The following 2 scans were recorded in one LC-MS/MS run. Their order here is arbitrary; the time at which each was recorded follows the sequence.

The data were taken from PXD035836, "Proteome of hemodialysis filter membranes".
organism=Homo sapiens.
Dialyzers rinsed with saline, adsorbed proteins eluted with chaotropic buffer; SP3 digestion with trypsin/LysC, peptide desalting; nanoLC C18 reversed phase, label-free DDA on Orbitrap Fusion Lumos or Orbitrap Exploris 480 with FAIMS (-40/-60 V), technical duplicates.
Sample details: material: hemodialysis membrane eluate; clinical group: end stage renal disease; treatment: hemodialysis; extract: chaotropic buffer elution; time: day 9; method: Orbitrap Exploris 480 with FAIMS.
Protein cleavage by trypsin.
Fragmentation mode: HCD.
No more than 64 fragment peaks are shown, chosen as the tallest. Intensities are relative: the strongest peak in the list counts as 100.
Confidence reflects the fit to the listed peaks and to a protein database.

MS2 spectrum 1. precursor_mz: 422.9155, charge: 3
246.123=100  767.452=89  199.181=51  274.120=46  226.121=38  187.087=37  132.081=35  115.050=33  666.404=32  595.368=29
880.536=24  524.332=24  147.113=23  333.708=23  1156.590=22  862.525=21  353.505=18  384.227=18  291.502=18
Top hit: SWILTAAHVLR
Reliability: 0.99
Matched peaks: 246.123 a2; 274.120 b2; 333.708 y6^2+; 384.227 y7^2+; 524.332 y4; 595.368 y5; 666.404 y6; 767.452 y7; 862.525 y8-H2O; 880.536 y8
RT: 76.5 min

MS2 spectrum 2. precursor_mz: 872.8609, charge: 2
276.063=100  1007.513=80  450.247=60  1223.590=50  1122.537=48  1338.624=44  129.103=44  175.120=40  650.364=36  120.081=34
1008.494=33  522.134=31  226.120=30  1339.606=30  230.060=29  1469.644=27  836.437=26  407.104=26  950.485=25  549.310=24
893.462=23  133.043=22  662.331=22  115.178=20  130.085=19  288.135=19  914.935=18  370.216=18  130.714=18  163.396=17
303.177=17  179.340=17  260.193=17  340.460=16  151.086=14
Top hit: C[Carbamidomethyl]DMDTDGGGWTVFQR
Reliability: 0.99
Matched peaks: 120.081 imm. F; 133.043 a1; 175.120 y1; 276.063 b2; 288.135 WT internal; 303.177 y2; 407.104 b3; 450.247 y3; 522.134 b4; 549.310 y4; 650.364 y5; 836.437 y6; 893.462 y7; 950.485 y8; 1007.513 y9; 1122.537 y10; 1223.590 y11; 1338.624 y12; 1469.644 y13
RT: 70.0 min